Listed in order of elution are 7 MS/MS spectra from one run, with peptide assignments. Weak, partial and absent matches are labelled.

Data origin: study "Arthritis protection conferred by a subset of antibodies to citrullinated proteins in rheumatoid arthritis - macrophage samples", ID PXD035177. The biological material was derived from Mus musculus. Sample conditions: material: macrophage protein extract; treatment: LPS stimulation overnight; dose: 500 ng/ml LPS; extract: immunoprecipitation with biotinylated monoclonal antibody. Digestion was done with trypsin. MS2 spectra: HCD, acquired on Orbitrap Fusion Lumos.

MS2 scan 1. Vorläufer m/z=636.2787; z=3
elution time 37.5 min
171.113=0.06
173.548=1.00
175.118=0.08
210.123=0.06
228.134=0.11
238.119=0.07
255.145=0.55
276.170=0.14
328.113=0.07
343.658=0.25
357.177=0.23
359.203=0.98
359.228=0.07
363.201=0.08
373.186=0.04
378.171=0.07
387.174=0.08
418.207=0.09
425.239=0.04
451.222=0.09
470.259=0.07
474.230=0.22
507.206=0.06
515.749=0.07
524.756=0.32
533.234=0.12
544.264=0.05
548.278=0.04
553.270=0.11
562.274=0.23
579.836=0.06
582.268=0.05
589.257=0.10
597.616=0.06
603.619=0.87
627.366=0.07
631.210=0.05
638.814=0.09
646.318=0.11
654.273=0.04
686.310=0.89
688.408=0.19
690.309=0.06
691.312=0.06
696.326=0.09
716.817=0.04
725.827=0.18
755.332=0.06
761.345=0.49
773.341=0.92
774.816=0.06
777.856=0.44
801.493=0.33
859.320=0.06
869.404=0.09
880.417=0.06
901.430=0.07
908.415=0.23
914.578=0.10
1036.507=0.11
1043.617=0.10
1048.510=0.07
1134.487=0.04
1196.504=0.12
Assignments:
* 359.203 = y3+
* 773.341 = y7+
* 686.310 = y6+
* 603.619 = p-H3PO4+++
* 255.145 = b3-H3PO4+
* 761.345 = b7-H3PO4+
* 777.856 = y13++
* 524.756 = y9++
* 343.658 = y6++
* 562.274 = b10-H3PO4++
* 908.415 = b8-H3PO4+
* 474.230 = y4+
* 725.827 = b13-H3PO4++
* 276.170 = internal-FK
* 533.234 = b5-H3PO4+
* 1036.507 = b9-H3PO4+
* 646.318 = b6-H3PO4+
* 589.257 = y5+
* 696.326 = y12++
* 418.207 = b4-H3PO4+
* 638.814 = y11++
* 451.222 = y8++
* 175.118 = y1+
* 387.174 = y7++
* 363.201 = internal-FKS
* 515.749 = y9-H2O++
* 901.430 = y8+
* 328.113 = internal-PDD
* 1048.510 = y9+
* 378.171 = y7-H2O++
* 774.816 = b13++
* 755.332 = y7-H2O+
* 859.320 = b7+
* 507.206 = internal-YDLD
* 582.268 = y10++
* 631.210 = b5+
* 1134.487 = b9+
Potential peptides:
1. S(ph)GKYDLDFKSPDDPSR - 98%
Precursor mass error: -0.2 ppm
Residues whose order the peaks leave open: S1-K3, P14-S15

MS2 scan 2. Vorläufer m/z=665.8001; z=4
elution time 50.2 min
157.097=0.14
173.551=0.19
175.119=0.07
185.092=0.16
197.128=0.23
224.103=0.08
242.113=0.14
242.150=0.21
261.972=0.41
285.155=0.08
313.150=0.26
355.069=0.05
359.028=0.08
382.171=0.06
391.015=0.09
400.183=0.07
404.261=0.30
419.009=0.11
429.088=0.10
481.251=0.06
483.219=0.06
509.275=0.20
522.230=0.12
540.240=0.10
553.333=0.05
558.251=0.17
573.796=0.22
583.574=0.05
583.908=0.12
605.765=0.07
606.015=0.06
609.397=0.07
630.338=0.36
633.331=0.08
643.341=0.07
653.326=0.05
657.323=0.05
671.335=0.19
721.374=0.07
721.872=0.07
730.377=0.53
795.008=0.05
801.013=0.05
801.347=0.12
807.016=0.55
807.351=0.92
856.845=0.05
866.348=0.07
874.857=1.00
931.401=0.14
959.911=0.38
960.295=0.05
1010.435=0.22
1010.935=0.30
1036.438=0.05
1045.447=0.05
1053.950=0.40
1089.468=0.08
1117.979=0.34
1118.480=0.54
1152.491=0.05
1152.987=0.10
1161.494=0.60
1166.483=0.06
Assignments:
* 959.911 = b20++
* 175.119 = y1+
* 1045.447 = b23++
* 1036.438 = b23-H2O++
Potential peptides:
1. QSSGASSSSFSSSRASSSRSGGGGHGGSR as its M+1 isotope - 30%

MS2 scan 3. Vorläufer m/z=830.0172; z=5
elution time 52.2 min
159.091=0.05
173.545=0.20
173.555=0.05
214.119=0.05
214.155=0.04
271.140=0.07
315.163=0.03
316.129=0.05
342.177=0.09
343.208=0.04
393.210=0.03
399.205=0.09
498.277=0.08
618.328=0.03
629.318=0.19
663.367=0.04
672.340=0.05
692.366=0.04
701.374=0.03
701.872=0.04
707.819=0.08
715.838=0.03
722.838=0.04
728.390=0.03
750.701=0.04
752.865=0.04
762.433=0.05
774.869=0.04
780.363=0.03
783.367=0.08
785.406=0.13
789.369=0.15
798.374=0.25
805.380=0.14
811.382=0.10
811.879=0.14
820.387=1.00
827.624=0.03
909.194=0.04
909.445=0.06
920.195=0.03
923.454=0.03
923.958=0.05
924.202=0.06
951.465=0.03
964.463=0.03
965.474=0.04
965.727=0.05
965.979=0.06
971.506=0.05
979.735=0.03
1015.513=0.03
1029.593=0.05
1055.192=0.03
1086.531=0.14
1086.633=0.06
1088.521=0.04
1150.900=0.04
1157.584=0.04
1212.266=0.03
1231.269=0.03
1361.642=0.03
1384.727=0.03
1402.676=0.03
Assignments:
* 820.387 = y22+++
* 629.318 = y5+
* 785.406 = y7+
* 342.177 = internal-VNQ
* 399.205 = y3+
* 498.277 = y4+
* 159.091 = immonium W
* 971.506 = y8+
* 728.390 = y6+
* 315.163 = y5++
* 393.210 = y7++
Potential peptides:
1. SC(cam)NC(cam)LLLKVNQIGSVTESLQAC(cam)KLAQSNGWGVMVSHR as its M+1 isotope - 50%
2. SC(cam)NC(cam)LLLKVNQIGSVTESLQAC(cam)KLAQSN(deam)GWGVMVSHR - 5%
Deamidation and a 13C precursor both add about 1 Da.

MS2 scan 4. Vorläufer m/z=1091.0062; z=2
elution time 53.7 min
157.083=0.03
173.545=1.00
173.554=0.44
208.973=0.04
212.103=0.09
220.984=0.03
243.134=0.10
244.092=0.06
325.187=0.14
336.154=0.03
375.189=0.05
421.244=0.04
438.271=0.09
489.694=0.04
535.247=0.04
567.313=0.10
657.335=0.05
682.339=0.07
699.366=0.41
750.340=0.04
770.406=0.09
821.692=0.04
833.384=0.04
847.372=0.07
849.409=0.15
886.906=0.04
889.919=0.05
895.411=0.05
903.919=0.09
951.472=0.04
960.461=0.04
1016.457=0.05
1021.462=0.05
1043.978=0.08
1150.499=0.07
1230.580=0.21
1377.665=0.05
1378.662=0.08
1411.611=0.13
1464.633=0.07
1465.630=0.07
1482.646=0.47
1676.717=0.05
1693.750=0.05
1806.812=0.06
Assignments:
* 1482.646 = b15+
* 699.366 = y6+
* 849.409 = b8+
* 325.187 = internal-PNI
* 1411.611 = b14+
* 243.134 = internal-LE
* 567.313 = internal-PNILE
* 770.406 = y7+
* 438.271 = internal-PNIL
* 212.103 = internal-PN
* 903.919 = b18++
* 1150.499 = b11+
* 1465.630 = b15-NH3+
* 847.372 = b17++
* 682.339 = y6-NH3+
* 1464.633 = b15-H2O+
* 1806.812 = b18+
* 244.092 = y2-H2O+
* 1021.462 = b10+
* 895.411 = b18-NH3++
* 375.189 = y3+
* 1676.717 = b17-NH3+
* 1693.750 = b17+
* 1016.457 = b20-NH3++
* 750.340 = b7+
* 535.247 = b5+
* 960.461 = b19++
Potential peptides:
1. YGKDATNVGDEGGFAPNILEN - 99%
Precursor mass error: -2.0 ppm
Residues whose order the peaks leave open: Y1-A5, T6-N7, G9-D10, G12-F14, P16-N17, E20-N21

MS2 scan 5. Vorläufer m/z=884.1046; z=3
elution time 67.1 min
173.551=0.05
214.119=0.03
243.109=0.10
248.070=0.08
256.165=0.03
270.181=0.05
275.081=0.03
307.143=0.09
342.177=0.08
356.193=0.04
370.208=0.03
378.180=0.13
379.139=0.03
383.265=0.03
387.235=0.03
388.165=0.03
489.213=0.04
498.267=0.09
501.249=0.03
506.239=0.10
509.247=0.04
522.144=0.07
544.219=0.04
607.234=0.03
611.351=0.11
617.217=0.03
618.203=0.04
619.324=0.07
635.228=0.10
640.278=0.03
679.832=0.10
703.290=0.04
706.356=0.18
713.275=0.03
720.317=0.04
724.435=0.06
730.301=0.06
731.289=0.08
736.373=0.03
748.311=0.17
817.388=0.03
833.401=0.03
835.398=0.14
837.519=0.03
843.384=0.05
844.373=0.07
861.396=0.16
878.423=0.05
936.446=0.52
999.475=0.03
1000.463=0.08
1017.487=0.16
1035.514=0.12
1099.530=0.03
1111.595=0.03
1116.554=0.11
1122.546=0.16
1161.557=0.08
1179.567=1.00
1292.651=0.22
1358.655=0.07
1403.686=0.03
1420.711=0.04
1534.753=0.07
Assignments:
* 1179.567 = y11+
* 936.446 = y8+
* 1292.651 = y12+
* 706.356 = y6+
* 748.311 = b6+
* 1017.487 = b8+
* 861.396 = b7+
* 1122.546 = y10+
* 835.398 = y7+
* 378.180 = y3+
* 1035.514 = y9+
* 1116.554 = b9+
* 243.109 = internal-NQ
* 506.239 = y4+
* 679.832 = b11++
* 635.228 = b5+
* 307.143 = y2+
* 498.267 = internal-K(fo)VNQ
* 1000.463 = b8-NH3+
* 342.177 = internal-VNQ
* 1161.557 = y11-H2O+
* 731.289 = b6-NH3+
* 248.070 = b2+
* 1358.655 = b11+
* 522.144 = b4+
* 844.373 = b7-NH3+
* 619.324 = y5+
* 1534.753 = y14+
* 730.301 = b6-H2O+
* 270.181 = internal-LK(fo)
* 878.423 = p-NH3+++
* 843.384 = b7-H2O+
* 509.247 = b8++
* 1420.711 = y13+
* 356.193 = internal-NQI
* 618.203 = b5-NH3+
* 489.213 = y4-NH3+
* 720.317 = a6+
* 383.265 = internal-LLK(fo)
* 1099.530 = b9-NH3+
* 617.217 = b5-H2O+
* 370.208 = internal-K(fo)VN
* 999.475 = b8-H2O+
* 256.165 = internal-K(fo)V
* 214.119 = internal-VN
* 607.234 = a5+
* 1403.686 = y13-NH3+
* 817.388 = y7-H2O+
* 501.249 = internal-NC(cam)LL
* 275.081 = internal-C(cam)N
* 833.401 = a7+
* 736.373 = b12++
* 388.165 = internal-NC(cam)L
Potential peptides:
1. SC(cam)NC(cam)LLLK(fo)VNQIGSVTESLQAC(cam)K - 90%
Precursor mass error: -0.2 ppm
Residues whose order the peaks leave open: S1-C2, N3-C4, C22-K23

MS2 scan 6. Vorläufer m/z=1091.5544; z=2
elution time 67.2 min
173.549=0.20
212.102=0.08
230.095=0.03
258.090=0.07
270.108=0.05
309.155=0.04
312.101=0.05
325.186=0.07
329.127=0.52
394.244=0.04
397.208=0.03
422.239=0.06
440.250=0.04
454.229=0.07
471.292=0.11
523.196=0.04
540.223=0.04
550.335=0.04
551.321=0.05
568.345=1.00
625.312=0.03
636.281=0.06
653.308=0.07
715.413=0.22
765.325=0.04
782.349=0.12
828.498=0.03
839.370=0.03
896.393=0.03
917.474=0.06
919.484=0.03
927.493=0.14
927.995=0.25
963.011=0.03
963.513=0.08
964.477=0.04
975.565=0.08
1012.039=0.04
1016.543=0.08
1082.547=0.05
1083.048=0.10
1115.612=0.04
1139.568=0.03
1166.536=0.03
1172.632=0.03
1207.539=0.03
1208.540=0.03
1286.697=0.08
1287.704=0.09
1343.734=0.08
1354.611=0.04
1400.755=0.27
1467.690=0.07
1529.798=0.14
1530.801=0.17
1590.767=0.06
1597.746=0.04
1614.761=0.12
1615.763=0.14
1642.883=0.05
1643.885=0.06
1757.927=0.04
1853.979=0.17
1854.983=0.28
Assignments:
* 568.345 = y5+
* 329.127 = b3+
* 1854.983 = y17+ isotope
* 1400.755 = y13+
* 927.995 = y17++ isotope
* 715.413 = y6+
* 1853.979 = y17+
* 1530.801 = y14+ isotope
* 1615.763 = b15+ isotope
* 927.493 = y17++
* 1529.798 = y14+
* 1614.761 = b15+
* 782.349 = b7+
* 471.292 = y4+
* 1083.048 = p-NH3++
* 212.102 = internal-PN
* 1343.734 = y12+
* 975.565 = y8+
* 454.229 = internal-PNLE
* 258.090 = b2+
* 325.186 = internal-PNL
* 1467.690 = b14+
* 653.308 = b6+
* 1643.885 = y15+ isotope
* 422.239 = internal-PPNI
* 636.281 = b6-NH3+
* 270.108 = internal-GPS(fo)
* 1642.883 = y15+
* 1082.547 = p-H2O++
* 551.321 = y5-NH3+
* 523.196 = b5-NH3+
* 309.155 = internal-PPN
* 765.325 = b7-NH3+
* 1354.611 = b13+
* 540.223 = b5+
* 1597.746 = b15-NH3+
* 625.312 = a6+
* 828.498 = y7+
* 1208.540 = b12+ isotope
* 963.011 = y18++
* 1207.539 = b12+
* 1172.632 = y10-NH3+
* 230.095 = a2+
* 839.370 = b8+
* 896.393 = b9+
Potential peptides:
1. C(cam)PAPNLEGGPS(fo)VFIFPPNIK - 85%
Precursor mass error: +0.6 ppm
Residues whose order the peaks leave open: C1-P2, P4-N5, P10-V12, P17-K20

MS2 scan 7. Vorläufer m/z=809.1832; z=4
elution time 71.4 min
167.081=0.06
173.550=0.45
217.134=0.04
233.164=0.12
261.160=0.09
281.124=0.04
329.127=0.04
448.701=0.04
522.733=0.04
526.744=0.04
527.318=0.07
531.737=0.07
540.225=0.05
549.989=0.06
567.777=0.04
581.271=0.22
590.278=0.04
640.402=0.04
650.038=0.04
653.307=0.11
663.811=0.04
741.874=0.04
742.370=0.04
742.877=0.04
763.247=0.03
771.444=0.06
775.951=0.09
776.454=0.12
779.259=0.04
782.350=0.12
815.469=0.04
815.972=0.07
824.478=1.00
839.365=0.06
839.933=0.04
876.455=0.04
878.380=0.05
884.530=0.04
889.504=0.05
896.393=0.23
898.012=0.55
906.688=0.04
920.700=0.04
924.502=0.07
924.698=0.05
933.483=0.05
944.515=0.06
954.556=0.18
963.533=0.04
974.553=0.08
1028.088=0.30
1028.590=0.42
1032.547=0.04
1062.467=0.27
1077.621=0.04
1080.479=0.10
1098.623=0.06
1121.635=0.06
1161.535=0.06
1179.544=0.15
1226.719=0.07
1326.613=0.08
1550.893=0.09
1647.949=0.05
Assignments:
* 824.478 = y15++
* 898.012 = y16++
* 1028.590 = y18++ isotope
* 1028.088 = y18++
* 1062.467 = b11-H2O+
* 896.393 = b9+
* 954.556 = y17++
* 1179.544 = b12+
* 776.454 = y14++ isotope
* 782.350 = b7+
* 233.164 = internal-FI-CO
* 653.307 = b6+
* 1080.479 = b11+
* 261.160 = internal-FI
* 775.951 = y14++
* 1550.893 = y14+
* 1326.613 = b13+
* 815.972 = y15-NH3++
* 527.318 = y5+
* 1226.719 = y11+
* 1098.623 = y10+
* 549.989 = y15+++
* 839.365 = b8+
* 771.444 = y7+
* 1161.535 = b12-H2O+
* 1647.949 = y15+
* 540.225 = b5+
* 889.504 = y16-NH3++
* 878.380 = b9-H2O+
* 884.530 = y8+
* 329.127 = b3+
* 815.469 = y15-H2O++
* 1077.621 = y19++
* 640.402 = y6+
Potential peptides:
1. C(cam)PAPNLEGGPSVFIFPPNIKDVLMIS(-h2o)LTPK - 60%
2. C(cam)PAPNLEGGPSVFIFPPNIKDVLMISLT(-h2o)PK - 30%
Localization is not certain.